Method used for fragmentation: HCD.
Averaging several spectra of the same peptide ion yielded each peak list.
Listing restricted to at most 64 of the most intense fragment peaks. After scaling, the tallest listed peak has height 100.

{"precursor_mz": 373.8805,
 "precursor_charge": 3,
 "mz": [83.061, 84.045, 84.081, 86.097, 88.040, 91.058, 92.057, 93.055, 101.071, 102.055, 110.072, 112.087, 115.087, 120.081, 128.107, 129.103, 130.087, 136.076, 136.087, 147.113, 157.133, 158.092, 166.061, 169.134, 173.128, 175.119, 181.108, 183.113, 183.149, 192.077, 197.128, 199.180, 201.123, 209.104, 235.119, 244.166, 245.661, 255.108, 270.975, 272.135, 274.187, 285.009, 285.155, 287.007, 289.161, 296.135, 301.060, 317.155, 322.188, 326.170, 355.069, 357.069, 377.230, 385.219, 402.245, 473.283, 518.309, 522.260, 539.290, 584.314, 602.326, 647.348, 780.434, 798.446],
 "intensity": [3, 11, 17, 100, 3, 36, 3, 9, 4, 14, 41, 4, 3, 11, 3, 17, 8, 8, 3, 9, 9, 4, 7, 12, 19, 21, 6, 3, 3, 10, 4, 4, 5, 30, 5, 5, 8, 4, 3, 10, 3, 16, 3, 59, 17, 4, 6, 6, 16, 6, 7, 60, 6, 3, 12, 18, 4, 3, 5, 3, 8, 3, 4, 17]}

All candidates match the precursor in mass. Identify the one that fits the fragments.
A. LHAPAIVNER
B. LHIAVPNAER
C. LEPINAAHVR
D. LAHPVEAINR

D, LAHPVEAINR.

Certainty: 0.99
Annotated peaks:
- 84.045: imm(E-H2O)
- 86.097: imm(L/I)
- 102.055: imm(E)
- 110.072: imm(H)
- 112.087: imm(R-NH3)
- 157.133: a2
- 158.092: y1-NH3
- 175.119: y1
- 272.135: y2-NH3
- 289.161: y2
- 322.188: b3
- 326.170: int(PVE)
- 385.219: y3-NH3
- 402.245: y3
- 473.283: y4
- 518.309: b5
- 584.314: y5-H2O
- 602.326: y5
- 647.348: b6
- 780.434: y7-H2O
- 798.446: y7